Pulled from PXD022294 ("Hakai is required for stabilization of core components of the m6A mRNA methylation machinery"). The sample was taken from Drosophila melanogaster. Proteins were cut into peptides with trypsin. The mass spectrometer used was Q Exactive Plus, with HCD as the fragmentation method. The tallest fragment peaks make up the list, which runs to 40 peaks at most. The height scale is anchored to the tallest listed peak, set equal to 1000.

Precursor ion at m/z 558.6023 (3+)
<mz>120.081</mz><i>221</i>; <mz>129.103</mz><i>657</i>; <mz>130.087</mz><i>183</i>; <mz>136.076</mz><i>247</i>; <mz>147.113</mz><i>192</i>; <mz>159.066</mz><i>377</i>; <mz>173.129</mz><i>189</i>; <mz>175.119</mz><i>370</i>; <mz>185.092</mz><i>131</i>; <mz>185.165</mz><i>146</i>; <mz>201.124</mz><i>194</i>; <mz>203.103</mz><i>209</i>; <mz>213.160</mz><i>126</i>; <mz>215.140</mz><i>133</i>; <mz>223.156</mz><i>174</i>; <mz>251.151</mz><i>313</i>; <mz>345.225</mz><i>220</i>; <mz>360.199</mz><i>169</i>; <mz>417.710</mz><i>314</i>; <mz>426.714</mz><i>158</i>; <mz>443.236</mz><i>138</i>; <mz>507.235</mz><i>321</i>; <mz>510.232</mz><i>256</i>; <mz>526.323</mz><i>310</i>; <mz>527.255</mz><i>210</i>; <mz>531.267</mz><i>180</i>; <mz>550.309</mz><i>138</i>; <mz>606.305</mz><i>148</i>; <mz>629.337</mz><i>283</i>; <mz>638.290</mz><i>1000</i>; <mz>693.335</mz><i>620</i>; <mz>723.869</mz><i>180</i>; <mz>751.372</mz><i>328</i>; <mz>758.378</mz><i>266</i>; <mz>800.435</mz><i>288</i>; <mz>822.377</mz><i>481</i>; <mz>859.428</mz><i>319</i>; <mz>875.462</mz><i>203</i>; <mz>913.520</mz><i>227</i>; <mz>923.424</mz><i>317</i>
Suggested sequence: HLSGDQLTESVM(ox)NAR, probability 0.99
PTMs: oxidation on M12
Molecular formula: C67H112N22O26S
Calculated monoisotopic mass: 1672.7839 Da
Bond coverage: 10 of 14
Protein match: Nucleolar protein 14 homolog (l(3)07882, Q9VEJ2)
Location: 98-112
Order not shown by the fragments: H1-L2, S3-D5, N13-A14
Matched peaks: 173.129 -> int LS-CO | 175.119 -> y(1) | 201.124 -> int LS | 215.140 -> int LT | 223.156 -> a(2) | 251.151 -> b(2) | 360.199 -> y(3) | 417.710 -> b(8)-H2O^2 | 426.714 -> b(8)^2 | 443.236 -> y(4)-CH4SO | 507.235 -> y(4) | 510.232 -> b(5) | 606.305 -> y(5) | 629.337 -> y(6)-CH4SO | 638.290 -> b(6) | 693.335 -> y(6) | 751.372 -> b(7) | 758.378 -> y(7)-CH4SO | 822.377 -> y(7) | 859.428 -> y(8)-CH4SO | 923.424 -> y(8)